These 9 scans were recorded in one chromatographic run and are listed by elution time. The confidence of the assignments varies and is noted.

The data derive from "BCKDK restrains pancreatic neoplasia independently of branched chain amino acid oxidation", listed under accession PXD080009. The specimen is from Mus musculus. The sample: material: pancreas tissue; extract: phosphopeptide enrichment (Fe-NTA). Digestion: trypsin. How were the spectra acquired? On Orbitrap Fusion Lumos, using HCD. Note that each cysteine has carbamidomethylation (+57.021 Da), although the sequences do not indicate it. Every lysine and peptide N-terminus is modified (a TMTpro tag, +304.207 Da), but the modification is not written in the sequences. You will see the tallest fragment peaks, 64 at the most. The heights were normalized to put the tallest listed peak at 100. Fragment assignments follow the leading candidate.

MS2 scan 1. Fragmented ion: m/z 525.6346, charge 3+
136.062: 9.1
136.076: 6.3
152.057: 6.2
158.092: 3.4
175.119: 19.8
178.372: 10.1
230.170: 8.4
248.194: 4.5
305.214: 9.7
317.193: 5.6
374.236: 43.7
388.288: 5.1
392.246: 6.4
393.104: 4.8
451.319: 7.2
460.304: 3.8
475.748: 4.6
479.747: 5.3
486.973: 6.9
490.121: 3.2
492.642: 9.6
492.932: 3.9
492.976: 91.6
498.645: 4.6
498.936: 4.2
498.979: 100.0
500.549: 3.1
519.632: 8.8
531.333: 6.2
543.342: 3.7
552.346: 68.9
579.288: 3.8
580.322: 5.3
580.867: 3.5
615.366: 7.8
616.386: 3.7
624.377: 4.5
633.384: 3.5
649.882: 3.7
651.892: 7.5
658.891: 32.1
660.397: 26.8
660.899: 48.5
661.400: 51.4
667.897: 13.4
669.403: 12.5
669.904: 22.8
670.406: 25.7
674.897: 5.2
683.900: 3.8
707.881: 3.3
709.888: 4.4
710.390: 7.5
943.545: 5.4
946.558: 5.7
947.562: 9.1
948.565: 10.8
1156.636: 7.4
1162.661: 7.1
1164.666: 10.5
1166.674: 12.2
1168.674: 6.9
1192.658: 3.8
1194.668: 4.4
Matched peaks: p-H3PO4+++ at 492.976; y8++ at 552.346; y1+ at 175.119; cleaved tag at 305.214; p-H2O+++ at 519.632; b5-H3PO4++ at 531.333; y3+ at 317.193; b5++ at 580.322; y6++ at 460.304; y8-H2O++ at 543.342; b7-H3PO4++ at 616.386; b6-H3PO4++ at 580.867; y1-NH3+ at 158.092
Suggested sequence: S(ph)PSKAVAAR
ID confidence: 70%
Other contenders: SPS(ph)KAVAAR, probability 25%
The peaks do not settle the modification site.

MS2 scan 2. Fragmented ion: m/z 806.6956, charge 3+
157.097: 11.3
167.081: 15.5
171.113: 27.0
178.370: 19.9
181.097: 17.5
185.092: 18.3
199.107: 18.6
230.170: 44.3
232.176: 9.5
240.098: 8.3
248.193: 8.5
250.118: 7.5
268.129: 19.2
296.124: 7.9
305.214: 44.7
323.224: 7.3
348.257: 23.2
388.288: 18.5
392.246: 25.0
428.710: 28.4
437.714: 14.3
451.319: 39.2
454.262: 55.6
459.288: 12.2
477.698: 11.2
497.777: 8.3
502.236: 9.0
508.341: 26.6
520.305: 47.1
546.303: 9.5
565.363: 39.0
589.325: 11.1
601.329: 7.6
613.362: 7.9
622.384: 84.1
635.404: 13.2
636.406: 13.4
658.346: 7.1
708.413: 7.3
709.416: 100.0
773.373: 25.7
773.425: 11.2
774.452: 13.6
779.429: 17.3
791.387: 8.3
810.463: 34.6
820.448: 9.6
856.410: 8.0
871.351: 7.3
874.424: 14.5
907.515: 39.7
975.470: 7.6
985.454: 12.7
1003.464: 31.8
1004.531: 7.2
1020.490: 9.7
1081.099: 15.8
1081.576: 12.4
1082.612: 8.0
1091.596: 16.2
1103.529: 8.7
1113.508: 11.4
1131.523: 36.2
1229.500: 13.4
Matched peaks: y5+ at 709.416; y4+ at 622.384; y7++ at 454.262; b2+ at 520.305; cleaved tag at 305.214; y7+ at 907.515; y1+ at 451.319; y3+ at 565.363; y6+ at 810.463; internal PT-CO at 171.113; y2+ at 508.341; b1+ at 392.246; internal PT at 199.107; internal PS at 185.092; internal PT-H2O at 181.097; y9+ at 1091.596; internal PS-H2O at 167.081; b8-H3PO4+ at 1229.500; internal PS-CO at 157.097; b3-H3PO4+ at 589.325; y9++ at 546.303; b5-H3PO4+ at 791.387; y8++ at 497.777; y10-H2O++ at 601.329; b5-H2O+ at 871.351
Suggested sequence: SQS(ph)SDT(ph)EQPSPTSGGGK
ID confidence: 55%
Other contenders: SQSS(ph)DT(ph)EQPSPTSGGGK, probability 30%; SQS(ph)S(ph)DTEQPSPTSGGGK, probability 10%
The peaks do not settle the modification site.

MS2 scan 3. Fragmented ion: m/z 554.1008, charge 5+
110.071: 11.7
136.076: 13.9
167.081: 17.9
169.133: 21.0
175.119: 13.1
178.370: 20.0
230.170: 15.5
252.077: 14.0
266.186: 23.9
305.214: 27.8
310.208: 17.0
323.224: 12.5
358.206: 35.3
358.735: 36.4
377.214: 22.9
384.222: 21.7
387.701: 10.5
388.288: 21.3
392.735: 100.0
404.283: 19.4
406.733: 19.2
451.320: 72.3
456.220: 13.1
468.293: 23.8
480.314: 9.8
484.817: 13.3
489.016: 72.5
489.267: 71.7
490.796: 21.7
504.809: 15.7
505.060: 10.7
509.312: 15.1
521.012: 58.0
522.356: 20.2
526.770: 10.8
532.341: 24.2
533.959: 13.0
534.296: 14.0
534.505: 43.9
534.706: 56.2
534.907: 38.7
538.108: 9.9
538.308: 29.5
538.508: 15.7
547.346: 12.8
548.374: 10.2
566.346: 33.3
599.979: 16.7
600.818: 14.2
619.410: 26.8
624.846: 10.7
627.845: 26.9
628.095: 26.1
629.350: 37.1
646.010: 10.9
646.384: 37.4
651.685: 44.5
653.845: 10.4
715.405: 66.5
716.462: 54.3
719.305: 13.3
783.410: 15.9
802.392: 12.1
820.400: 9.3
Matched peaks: y1+ at 451.320; p-H3PO4^5 iso1 at 534.706; y4+ at 716.462; p-H3PO4^5 at 534.505; p-H3PO4^5 iso2 at 534.907; y4++ at 358.735; cleaved tag at 305.214; y3+ at 619.410; y2+ at 522.356; y3++ at 310.208; imm(Y) at 136.076
Suggested sequence: ES(ph)LLADEKEPYSPPAK
ID confidence: 50%
Other contenders: ESLLADEKEPY(ph)SPPAK, probability 30%; ESLLADEKEPYS(ph)PPAK, probability 5%
The peaks do not settle the modification site.

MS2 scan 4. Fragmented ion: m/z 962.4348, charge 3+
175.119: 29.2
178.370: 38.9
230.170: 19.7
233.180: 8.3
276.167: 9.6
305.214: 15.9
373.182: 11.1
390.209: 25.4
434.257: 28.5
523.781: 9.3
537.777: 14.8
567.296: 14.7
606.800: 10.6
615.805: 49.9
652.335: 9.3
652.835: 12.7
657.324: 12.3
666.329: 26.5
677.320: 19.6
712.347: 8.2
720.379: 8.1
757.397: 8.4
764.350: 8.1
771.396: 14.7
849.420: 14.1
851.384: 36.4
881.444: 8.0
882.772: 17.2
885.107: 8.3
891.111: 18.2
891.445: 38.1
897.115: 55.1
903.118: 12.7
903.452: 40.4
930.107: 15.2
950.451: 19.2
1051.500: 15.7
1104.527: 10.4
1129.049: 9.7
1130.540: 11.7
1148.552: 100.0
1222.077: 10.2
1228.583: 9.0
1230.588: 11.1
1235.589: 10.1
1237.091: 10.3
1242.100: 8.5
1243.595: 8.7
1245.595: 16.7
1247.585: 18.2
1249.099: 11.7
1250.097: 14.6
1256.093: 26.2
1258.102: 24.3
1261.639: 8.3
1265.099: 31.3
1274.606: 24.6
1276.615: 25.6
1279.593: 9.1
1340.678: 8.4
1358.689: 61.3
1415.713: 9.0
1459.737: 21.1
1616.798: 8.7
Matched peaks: y11+ at 1148.552; y13+ at 1358.689; y8+ at 851.384; y1+ at 175.119; b1+ at 434.257; y3+ at 390.209; y14+ at 1459.737; y6+ at 677.320; y9+ at 950.451; cleaved tag at 305.214; y10+ at 1051.500; b7-H3PO4++ at 537.777; b5+ at 849.420; y11-H2O+ at 1130.540; y3-NH3+ at 373.182; y2+ at 276.167; y13-H2O+ at 1340.678; y12+ at 1261.639; y7+ at 764.350; b4+ at 720.379
Suggested sequence: EQGTES(ph)RSS(ph)TPLPTVSSSAENTR
ID confidence: 45%
Other contenders: EQGTES(ph)RSST(ph)PLPTVSSSAENTR, probability 25%; EQGTES(ph)RS(ph)STPLPTVSSSAENTR, probability 20%
The peaks do not settle the modification site.

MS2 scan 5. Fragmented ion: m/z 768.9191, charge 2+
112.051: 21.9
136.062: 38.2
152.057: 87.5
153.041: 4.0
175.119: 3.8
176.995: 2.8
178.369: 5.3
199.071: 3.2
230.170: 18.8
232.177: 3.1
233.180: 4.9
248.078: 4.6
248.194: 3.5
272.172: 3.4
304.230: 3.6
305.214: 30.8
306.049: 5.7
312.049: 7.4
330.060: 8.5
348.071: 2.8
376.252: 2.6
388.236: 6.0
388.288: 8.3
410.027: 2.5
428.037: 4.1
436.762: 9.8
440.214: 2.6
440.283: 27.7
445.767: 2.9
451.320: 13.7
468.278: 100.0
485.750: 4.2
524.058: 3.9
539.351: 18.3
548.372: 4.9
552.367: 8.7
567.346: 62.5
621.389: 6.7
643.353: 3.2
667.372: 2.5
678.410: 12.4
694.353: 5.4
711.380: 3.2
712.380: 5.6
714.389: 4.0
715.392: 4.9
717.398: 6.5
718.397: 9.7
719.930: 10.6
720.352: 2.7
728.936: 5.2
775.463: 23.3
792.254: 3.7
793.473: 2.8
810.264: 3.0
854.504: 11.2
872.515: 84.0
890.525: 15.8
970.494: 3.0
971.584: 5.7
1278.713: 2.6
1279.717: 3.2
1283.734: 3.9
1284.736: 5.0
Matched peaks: b1+ at 468.278; y6-H3PO4+ at 872.515; b2+ at 567.346; cleaved tag at 305.214; a1+ at 440.283; y5-H3PO4+ at 775.463; a2+ at 539.351; y1+ at 451.320; y4-H3PO4+ at 678.410; p-H3PO4++ at 719.930; y6-H3PO4++ at 436.762; y2+ at 552.367; y3-H3PO4+ at 621.389; y5-H3PO4++ at 388.236; y7-H3PO4+ at 971.584; y6++ at 485.750; y6+ at 970.494
Suggested sequence: YVPPGS(ph)TK
ID confidence: 98%
Precursor error: -0.6 ppm | Cleavages seen: 4 of 7

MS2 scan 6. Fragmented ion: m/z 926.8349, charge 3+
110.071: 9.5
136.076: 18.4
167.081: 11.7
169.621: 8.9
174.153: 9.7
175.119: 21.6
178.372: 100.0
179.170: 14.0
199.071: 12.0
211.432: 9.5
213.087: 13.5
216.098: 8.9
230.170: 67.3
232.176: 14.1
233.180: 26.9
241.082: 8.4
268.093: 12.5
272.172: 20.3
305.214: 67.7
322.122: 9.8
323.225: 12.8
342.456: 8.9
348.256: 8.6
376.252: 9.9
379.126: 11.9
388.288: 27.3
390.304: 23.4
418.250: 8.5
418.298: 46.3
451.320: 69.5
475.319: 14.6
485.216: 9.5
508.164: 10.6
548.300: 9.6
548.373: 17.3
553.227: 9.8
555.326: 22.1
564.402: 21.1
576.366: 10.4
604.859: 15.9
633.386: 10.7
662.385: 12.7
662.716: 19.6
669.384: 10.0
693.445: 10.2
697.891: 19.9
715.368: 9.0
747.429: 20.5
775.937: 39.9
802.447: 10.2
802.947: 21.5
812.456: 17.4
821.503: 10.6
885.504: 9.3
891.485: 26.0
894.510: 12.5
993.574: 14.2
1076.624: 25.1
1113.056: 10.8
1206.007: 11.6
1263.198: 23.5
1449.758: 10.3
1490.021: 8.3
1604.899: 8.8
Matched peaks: y1+ at 451.320; cleaved tag at 305.214; b1+ at 418.298; b8+ at 891.485; y7+ at 1076.624; a1+ at 390.304; b12-H3PO4++ at 802.947; y2+ at 564.402; b6+ at 747.429; a3+ at 548.373; b2+ at 475.319; b4+ at 633.386; y4+ at 821.503; b3+ at 576.366; y3+ at 693.445; internal GTG at 216.098; b12-H3PO4+ at 1604.899
Suggested sequence: LGTGGGGSPDKS(ph)PSAQELK
ID confidence: 90%
Other contenders: LGTGGGGS(ph)PDKSPSAQELK, probability 5%
The peaks do not settle the modification site.
Precursor error: +1.7 ppm | Cleavages seen: 11 of 18

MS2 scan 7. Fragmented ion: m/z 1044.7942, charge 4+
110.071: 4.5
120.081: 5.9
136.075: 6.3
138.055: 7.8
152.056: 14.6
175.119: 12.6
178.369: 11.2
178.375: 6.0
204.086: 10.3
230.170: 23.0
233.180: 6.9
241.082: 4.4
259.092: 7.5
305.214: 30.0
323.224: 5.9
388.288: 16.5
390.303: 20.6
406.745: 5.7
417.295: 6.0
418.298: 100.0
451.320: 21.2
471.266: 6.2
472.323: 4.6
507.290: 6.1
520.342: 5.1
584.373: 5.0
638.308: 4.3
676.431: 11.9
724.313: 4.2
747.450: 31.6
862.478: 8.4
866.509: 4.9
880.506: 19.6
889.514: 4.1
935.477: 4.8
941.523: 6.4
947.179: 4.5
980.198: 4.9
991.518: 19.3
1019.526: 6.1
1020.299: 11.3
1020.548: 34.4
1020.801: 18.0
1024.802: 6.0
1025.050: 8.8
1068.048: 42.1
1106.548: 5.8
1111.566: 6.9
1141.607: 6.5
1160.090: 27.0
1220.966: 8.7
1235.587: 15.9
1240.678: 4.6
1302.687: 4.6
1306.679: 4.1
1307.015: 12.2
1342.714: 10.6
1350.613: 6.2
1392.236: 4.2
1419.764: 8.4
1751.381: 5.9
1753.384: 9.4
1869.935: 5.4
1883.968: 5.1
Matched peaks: b1+ at 418.298; y16++ at 1068.048; p-H3PO4++++ iso1 at 1020.548; y6+ at 747.450; cleaved tag at 305.214; y18++ at 1160.090; a1+ at 390.303; b11-H3PO4++ at 880.506; y8+ at 991.518; p-H3PO4++++ iso2 at 1020.801; y10+ at 1235.587; y1+ at 175.119; p-H3PO4++++ at 1020.299; y20++ at 1419.764; y7+ at 862.478; internal EE at 259.092; y17++ at 1111.566; b8-H3PO4+ at 1141.607; b6-H3PO4+ at 941.523; y11+ at 1350.613; y15++ at 1019.526; imm(F) at 120.081; y9+ at 1106.548; y13+ at 1869.935; internal SK at 520.342; b3-H3PO4+ at 584.373; y13++ at 935.477; b9-H3PO4+ at 1240.678; y4+ at 472.323; internal EE-H2O at 241.082
Suggested sequence: LPS(ph)VEEAEVSKPSPPASKDEDEDFQAILR
ID confidence: 99%
Precursor error: -0.5 ppm | Cleavages seen: 15 of 28

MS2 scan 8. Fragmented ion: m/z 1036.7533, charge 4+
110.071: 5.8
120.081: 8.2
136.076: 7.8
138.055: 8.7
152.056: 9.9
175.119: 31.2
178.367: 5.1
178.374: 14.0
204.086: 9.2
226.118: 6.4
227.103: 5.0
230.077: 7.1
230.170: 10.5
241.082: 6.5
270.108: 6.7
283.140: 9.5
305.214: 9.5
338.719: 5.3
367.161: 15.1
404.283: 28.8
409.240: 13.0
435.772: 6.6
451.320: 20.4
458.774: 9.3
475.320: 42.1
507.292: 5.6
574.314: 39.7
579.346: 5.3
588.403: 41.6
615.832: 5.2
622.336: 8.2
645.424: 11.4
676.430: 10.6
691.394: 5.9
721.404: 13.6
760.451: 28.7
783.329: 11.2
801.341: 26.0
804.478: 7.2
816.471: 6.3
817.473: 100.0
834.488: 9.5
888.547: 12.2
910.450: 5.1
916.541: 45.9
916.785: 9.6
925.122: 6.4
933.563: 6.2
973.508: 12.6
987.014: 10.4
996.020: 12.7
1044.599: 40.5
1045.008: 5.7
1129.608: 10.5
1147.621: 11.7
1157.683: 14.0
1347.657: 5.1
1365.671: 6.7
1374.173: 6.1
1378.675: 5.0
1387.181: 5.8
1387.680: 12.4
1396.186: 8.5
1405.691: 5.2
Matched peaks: b6+ at 817.473; b7+ at 916.541; b2+ at 475.320; b3+ at 588.403; b8+ at 1044.599; y10++ at 574.314; y1+ at 175.119; b1+ at 404.283; b5+ at 760.451; internal PPGD at 367.161; b9+ at 1157.683; y6-H2O++ at 409.240; y19-H3PO4++ at 996.020; a7+ at 888.547; y10+ at 1147.621; b4+ at 645.424; y10-H2O+ at 1129.608; cleaved tag at 305.214; imm(F) at 120.081; imm(Y) at 136.076; internal GDG at 230.077; internal PGD at 270.108; y19++ at 1045.008; y11-H3PO4++ at 615.832
Suggested sequence: VALGDGVQLPPGDYSTT(ph)PGGTLFSTT(ph)PGGTRIIYDR
ID confidence: 50%
Other contenders: VALGDGVQLPPGDYS(ph)TTPGGTLFSTT(ph)PGGTRIIYDR, probability 15%; VALGDGVQLPPGDY(ph)STTPGGTLFSTT(ph)PGGTRIIYDR, probability 5%; VALGDGVQLPPGDYST(ph)TPGGTLFSTT(ph)PGGTRIIYDR, probability 5%
The peaks do not settle the modification site.

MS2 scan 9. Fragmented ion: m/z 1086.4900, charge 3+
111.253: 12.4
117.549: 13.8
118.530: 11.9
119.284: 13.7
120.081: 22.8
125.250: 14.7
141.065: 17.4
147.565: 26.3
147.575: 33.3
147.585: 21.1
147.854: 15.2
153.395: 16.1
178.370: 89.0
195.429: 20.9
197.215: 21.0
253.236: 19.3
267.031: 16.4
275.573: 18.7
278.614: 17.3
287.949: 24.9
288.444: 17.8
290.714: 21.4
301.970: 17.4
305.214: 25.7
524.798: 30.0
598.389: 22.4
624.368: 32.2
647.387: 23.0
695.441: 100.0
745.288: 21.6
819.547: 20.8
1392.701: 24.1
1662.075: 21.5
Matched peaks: y3+ at 695.441; b3+ at 624.368; y6-H2O++ at 524.798; cleaved tag at 305.214; imm(F) at 120.081; y2+ at 598.389
Suggested sequence: YGVY(ph)EDENYEVESDDEEIPFK
ID confidence: 30%
Other contenders: YGVYEDENY(ph)EVESDDEEIPFK, probability 15%; YGVYEDENYEVES(ph)DDEEIPFK, probability 10%
The peaks do not settle the modification site.